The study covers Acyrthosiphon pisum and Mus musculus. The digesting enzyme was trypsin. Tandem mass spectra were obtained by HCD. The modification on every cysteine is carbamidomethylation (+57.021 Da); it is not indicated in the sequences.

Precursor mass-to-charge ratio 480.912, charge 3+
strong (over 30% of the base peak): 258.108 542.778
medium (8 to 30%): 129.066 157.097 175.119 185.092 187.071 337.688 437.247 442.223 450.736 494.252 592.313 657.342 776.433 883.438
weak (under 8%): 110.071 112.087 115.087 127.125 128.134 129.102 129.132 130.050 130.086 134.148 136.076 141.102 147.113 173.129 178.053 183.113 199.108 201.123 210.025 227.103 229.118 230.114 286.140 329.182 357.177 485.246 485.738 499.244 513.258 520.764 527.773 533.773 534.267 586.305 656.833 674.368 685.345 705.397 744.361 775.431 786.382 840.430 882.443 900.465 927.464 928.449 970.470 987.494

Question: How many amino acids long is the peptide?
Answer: 14 residues in total.

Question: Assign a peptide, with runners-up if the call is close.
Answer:
1) AGEVPSPEAGRNTR (secure)

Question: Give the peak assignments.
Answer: y1 = 175.119, y6 = 674.368, y6++ = 337.688, y8 = 900.465, y8++ = 450.736, y9 = 987.494, y9++ = 494.252, y10++ = 542.778, y11++ = 592.313, y12++ = 656.833, y13++ = 685.345, b2 = 129.066, b3 = 258.108, b4 = 357.177, y5-NH3 = 586.305, y6-NH3 = 657.342, y7-NH3 = 786.382, y8-NH3 = 883.438, y8-NH3++ = 442.223, y9-NH3 = 970.470, y9-H2O++ = 485.246, y9-NH3++ = 485.738, y10-H2O++ = 533.773, y10-NH3++ = 534.267, a3 = 230.114, a4 = 329.182, int. PS-CO = 157.097, int. PS = 185.092, int. GE = 187.071, int. PE-CO = 199.108, int. EV-CO = 201.123, int. PE = 227.103, int. EV = 229.118, int. GEV = 286.140, imm. R-NH3 = 112.087

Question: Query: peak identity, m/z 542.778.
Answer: m/z 542.778 is assigned as y10++, that is, the last 10 residues (PSPEAGRNTR), charge 2+.